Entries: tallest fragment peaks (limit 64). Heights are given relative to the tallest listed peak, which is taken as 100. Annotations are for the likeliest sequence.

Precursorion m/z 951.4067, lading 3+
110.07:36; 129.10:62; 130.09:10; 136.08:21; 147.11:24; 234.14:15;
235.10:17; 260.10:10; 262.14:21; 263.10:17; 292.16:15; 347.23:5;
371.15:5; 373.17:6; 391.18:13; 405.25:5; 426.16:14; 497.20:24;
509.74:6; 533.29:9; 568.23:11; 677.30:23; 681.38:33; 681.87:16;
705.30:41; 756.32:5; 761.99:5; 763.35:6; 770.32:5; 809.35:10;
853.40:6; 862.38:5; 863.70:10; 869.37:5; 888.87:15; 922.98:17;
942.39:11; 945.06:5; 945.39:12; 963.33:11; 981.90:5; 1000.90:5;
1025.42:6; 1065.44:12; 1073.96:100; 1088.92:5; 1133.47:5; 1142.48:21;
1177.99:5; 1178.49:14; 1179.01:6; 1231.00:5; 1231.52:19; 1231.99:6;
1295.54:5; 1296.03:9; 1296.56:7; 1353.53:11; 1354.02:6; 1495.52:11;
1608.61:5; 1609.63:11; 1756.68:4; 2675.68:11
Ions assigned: {"147.11": "y1+", "262.14": "y2+", "391.18": "y3+", "862.38": "y8+", "509.74": "y9++", "888.87": "y17++", "981.90": "y19++", "1025.42": "y20++", "1073.96": "y21++", "1142.48": "y22++", "1177.99": "y23++", "863.70": "y25+++", "263.10": "b2+", "426.16": "b3+", "497.20": "b4+", "568.23": "b5+", "705.30": "b6+", "1231.00": "b24++", "1295.54": "b25++", "129.10": "y1-H2O+", "130.09": "y1-NH3+", "373.17": "y3-H2O+", "1065.44": "y21-NH3++", "1133.47": "y22-H2O++", "942.39": "b9-H2O+", "235.10": "a2+", "677.30": "a6+", "945.06": "parent-H2O+++", "945.39": "parent-NH3+++", "371.15": "internal PSAD", "110.07": "imm. H", "136.08": "imm. Y", "1178.49": "y23++ iso1", "1231.52": "b24++ iso1"}
Proposed sequence: DFYAAHPSADAANGSNEDRGEVADEDK picked at isotope +1
Confidence: 90%
Calculated mass: 2850.1965 Da; Share of listed intensity explained: 69%; Backbone bonds with an ion: 13 of 26; Taxon: Homo sapiens; Order not fixed by the main ion series: D1-F2, A9-D10, A11-D18, G20-D24

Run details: The biological material was derived from Homo sapiens. enzyme=trypsin. Fragment ions were generated by HCD.